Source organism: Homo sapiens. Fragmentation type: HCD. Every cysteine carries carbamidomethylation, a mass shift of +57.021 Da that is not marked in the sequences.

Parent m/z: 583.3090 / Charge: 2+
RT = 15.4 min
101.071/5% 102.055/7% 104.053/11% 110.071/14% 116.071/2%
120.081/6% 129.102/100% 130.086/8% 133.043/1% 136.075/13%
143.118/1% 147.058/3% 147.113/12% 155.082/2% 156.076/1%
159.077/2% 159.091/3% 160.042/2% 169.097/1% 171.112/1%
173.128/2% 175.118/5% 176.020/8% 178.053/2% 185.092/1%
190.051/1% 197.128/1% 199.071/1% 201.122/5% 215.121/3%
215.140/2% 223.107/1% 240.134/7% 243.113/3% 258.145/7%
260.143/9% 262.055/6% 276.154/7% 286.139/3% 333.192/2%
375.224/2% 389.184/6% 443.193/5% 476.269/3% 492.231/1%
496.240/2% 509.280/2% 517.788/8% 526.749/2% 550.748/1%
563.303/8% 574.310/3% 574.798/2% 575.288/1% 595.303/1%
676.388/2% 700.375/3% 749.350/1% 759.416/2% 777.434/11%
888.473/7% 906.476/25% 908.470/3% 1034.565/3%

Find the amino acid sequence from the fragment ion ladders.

Taking the precursor at m/z 583.3090 with its charge of 2+, we get a neutral mass of 1164.603 Da.

Reading the y ions from the C-terminus, with water plus a proton (19.018) as the start:
y1 147.113: +128.095 = K
y2 276.154: +129.041 = E
y3 375.224: +99.070 = V
y4 476.269: +101.045 = T
y5 563.303: +87.034 = S
y6 676.388: +113.085 = L/I
y7 777.434: +101.046 = T
y8 906.476: +129.042 = E
y9 1034.565: +128.089 = K
Gap from the last y ion to MH+: 131.05 = M

b series | from N-terminus | start H+ (1.007):
b2 260.143: +259.136 = a gap, perhaps K + M
b3 389.184: +129.041 = E

The peptide matched here is MKETISTVEK; its mass is calculated as 1164.606 Da. The ladders do not distinguish L from I.

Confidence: 0.99
What each peak is: {"102.055": "immonium E", "104.053": "immonium M", "129.102": "y1-H2O", "130.086": "y1-NH3", "147.113": "y1", "243.113": "b2-NH3", "258.145": "y2-H2O", "260.143": "b2", "276.154": "y2", "375.224": "y3", "389.184": "b3", "476.269": "y4", "509.280": "y9-NH3^2", "517.788": "y9^2", "563.303": "y5", "574.310": "precursor-H2O^2", "574.798": "precursor-NH3^2", "676.388": "y6", "759.416": "y7-H2O", "777.434": "y7", "888.473": "y8-H2O", "906.476": "y8", "1034.565": "y9"}